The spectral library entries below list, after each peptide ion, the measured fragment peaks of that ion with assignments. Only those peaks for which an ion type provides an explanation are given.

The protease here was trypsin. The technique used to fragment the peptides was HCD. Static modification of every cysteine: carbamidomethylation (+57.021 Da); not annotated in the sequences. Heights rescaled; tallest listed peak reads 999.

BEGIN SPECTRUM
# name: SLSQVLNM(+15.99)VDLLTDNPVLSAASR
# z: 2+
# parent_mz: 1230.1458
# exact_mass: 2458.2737
#         m/e       Int.      ion
---------------------------------------
1         173.128   500       a2+
2         175.118   413       y1+
3         183.112   123       b2-H2O+
4         198.087   119       internal-SQ-H2O
5         200.140   140       internal-QV-CO
6         201.123   615       b2+
7         212.102   68        internal-NP
8         216.098   538       internal-SQ
9         227.175   85        internal-LL
10        228.134   183       internal-QV
11        245.124   85        y2-NH3+
12        262.085   181       internal-NM(+15.99)
13        262.150   161       y2+
14        270.144   157       b3-H2O+
15        297.155   105       internal-SQV-H2O
16        311.171   136       internal-NPV
17        315.165   244       internal-SQV
18        333.188   219       y3+
19        341.219   78        internal-QVL
20        375.170   132       internal-LNM(+15.99)
21        398.202   263       b4-H2O+
22        404.223   255       y4+
23        416.214   188       b4+
24        428.251   94        internal-LSQV
25        474.238   80        internal-VLNM(+15.99)
26        476.181   87        internal-NM(+15.99)VD
27        491.257   557       y5+
28        497.269   170       b5-H2O+
29        515.281   207       b5+
30        604.339   327       y6+
31        725.381   67        b7-NH3+
32        800.461   441       y8+
33        897.478   82        y9-NH3+
34        914.505   999       y9+
35        1029.536  238       y10+
36        1130.579  543       y11+
37        1243.662  372       y12+
38        1356.744  389       y13+
39        1471.770  495       y14+
40        1570.843  272       y15+
41        1653.884  144       y16-CH4SO+
42        1767.932  300       y17-CH4SO+
43        1881.009  277       y18-CH4SO+
END SPECTRUM
Conf.: 99%